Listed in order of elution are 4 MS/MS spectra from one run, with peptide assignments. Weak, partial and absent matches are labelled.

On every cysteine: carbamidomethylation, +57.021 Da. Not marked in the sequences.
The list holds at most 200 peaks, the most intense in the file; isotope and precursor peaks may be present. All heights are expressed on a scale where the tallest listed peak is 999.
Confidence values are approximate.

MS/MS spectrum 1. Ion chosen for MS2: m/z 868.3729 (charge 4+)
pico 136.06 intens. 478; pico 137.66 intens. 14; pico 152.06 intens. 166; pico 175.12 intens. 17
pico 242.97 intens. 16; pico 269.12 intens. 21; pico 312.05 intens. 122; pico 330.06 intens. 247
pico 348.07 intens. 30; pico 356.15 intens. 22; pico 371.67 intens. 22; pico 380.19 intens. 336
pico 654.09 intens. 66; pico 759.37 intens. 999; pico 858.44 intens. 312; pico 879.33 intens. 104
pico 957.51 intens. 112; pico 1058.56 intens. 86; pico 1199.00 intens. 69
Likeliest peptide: SSSQRS[+79.9663]PS[+79.9663]PGPNHTSNSSNASNATVVPQNSSAR (speculative, 15%); S[+79.9663]SSQRSPS[+79.9663]PGPNHTSNSSNASNATVVPQNSSAR (speculative, 5%); S[+79.9663]SSQRS[+79.9663]PSPGPNHTSNSSNASNATVVPQNSSAR (speculative, 5%); none of these (fair, 75%)
The site of the modification is ambiguous.
Fragment assignments (first sequence):
- y1, 175.12
- int. GPN, 269.12
- y7-NH3++, 371.67
- y7++, 380.19
- y7, 759.37
- y8, 858.44
- b8-H3PO4, 879.33
- y9, 957.51
- y10, 1058.56

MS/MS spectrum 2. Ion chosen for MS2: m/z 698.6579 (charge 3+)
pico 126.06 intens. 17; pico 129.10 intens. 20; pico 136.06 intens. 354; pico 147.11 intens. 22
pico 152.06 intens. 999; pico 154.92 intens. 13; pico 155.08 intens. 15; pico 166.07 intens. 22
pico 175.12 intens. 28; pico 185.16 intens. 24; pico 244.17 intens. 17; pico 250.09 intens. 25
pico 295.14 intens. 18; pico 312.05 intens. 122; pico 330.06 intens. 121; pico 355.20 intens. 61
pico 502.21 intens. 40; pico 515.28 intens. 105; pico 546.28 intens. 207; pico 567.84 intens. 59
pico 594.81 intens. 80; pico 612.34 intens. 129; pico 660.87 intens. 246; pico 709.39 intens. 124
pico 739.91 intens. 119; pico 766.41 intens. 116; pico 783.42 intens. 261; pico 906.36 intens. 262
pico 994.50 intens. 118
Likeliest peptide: VPASETS[+79.9663]PGPPPMGPPPPSSK (fair, 65%); VPAS[+79.9663]ETSPGPPPMGPPPPSSK (speculative, 15%); VPASET[+79.9663]SPGPPPMGPPPPSSK (speculative, 10%)
The site of the modification is ambiguous.
Fragment assignments (first sequence):
- y1-H2O, 129.10
- y1, 147.11
- b4, 355.20
- y5, 515.28
- y11++, 546.28
- y12++, 594.81
- y6, 612.34
- y7, 709.39
- y8, 766.41
- b9, 906.36
- y10, 994.50

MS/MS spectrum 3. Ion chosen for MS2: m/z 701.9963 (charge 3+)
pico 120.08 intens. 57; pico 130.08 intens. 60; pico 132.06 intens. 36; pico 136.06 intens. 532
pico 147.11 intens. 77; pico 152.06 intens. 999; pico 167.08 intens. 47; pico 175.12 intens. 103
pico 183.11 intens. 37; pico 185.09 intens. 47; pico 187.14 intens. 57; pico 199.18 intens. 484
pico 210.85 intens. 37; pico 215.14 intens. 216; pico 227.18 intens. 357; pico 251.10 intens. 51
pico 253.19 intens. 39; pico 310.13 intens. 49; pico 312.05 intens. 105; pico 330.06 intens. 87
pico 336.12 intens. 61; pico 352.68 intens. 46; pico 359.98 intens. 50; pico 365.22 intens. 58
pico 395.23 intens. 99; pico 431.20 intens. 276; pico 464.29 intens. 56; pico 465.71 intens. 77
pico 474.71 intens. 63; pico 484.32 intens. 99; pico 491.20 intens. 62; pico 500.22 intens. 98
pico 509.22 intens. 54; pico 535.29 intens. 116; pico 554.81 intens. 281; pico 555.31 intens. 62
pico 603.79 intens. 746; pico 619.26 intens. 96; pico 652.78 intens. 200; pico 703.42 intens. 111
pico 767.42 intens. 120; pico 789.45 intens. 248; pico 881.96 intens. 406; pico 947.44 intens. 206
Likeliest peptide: THDHQLESSLS[+79.9663]PVEVFAK (tentative, 55%); THDHQLESS[+79.9663]LSPVEVFAK (speculative, 20%); THDHQLES[+79.9663]SLSPVEVFAK (speculative, 15%)
The site of the modification is ambiguous.
Fragment assignments (first sequence):
- immonium F, 120.08
- y1-NH3, 130.08
- y1, 147.11
- y3++, 183.11
- b5++, 310.13
- y3, 365.22
- y7++, 395.23
- b7++, 431.20
- y4, 464.29
- b8-H2O++, 465.71
- b8++, 474.71
- b4, 491.20
- b9-H2O++, 509.22
- b5, 619.26
- y7, 789.45

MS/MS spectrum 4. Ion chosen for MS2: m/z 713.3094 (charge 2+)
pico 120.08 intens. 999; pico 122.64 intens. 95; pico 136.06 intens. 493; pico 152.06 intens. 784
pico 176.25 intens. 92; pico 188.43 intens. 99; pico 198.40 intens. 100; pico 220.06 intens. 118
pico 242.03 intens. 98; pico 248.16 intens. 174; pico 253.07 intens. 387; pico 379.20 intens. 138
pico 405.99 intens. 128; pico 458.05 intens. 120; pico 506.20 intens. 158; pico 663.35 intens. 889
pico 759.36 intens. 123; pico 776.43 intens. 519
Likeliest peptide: GDFS[+79.9663]YIGNLMTK (fair, 75%); GDFSY[+79.9663]IGNLMTK (speculative, 15%)
The site of the modification is ambiguous.
Fragment assignments (first sequence):
- immonium F, 120.08
- y2, 248.16
- y3, 379.20
- y6, 663.35
- y7, 776.43

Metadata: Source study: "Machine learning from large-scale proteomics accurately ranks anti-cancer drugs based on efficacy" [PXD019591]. The sample was taken from Homo sapiens. Sample details: material: cancer cell line. Digested with trypsin. For these measurements the instrument was Q Exactive Plus.